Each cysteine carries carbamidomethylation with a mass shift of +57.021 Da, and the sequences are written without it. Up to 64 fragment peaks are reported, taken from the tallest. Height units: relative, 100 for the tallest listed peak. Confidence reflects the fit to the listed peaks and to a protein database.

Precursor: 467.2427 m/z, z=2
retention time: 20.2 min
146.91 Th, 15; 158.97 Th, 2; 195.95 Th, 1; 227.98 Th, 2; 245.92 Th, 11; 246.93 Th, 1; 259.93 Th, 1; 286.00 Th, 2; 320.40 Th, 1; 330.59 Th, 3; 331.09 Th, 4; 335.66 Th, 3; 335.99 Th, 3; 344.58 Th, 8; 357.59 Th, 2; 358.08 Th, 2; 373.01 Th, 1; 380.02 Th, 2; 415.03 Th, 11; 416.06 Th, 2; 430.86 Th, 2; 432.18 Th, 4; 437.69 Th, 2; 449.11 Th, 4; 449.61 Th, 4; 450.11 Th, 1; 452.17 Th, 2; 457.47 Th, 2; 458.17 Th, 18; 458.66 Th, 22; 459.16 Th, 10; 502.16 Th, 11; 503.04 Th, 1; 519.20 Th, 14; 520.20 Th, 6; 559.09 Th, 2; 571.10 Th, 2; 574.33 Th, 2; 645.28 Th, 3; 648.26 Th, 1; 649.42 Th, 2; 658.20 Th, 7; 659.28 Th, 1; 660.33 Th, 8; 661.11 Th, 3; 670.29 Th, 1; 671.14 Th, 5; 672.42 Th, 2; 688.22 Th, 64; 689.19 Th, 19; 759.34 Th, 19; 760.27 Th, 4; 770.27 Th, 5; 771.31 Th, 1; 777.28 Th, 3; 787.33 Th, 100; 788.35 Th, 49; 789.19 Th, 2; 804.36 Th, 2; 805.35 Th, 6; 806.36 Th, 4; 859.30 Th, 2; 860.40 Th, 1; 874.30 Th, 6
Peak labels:
y1+ 146.91
y2+ 245.92
y3+ 432.18
y4+ 519.20
y6+ 777.28
b2+ 286.00
b3+ 415.03
b4+ 502.16
b5+ 688.22
b5++ 344.58
b6+ 787.33
b5-NH3+ 671.14
b6-NH3+ 770.27
a5+ 660.33
a6+ or y6-H2O+ 759.34
precursor-H2O++ 458.17
b3+ isotope 416.06
b4+ isotope 503.04
y4+ isotope 520.20
b5+ isotope 689.19
b6-NH3+ isotope 771.31
b6+ isotope 788.35
Proposed peptide: REESWVK
Conf.: 99%
Alternatives: none in contention
Modifications: none; Theoretical neutral mass: 932.4716 Da; Explained intensity: 74%; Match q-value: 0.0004; Stretches of unproven order: none

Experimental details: The biological source of the sample is Rhizobium cf. leguminosarum. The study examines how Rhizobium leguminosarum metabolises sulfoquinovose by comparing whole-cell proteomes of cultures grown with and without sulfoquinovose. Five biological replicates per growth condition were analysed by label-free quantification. Sample conditions: material: whole cell lysate; treatment: sulfoquinovose. The digesting enzyme was trypsin. Acquired on LTQ Orbitrap Elite with CID. Expect fragment mass errors of up to 0.5 m/z.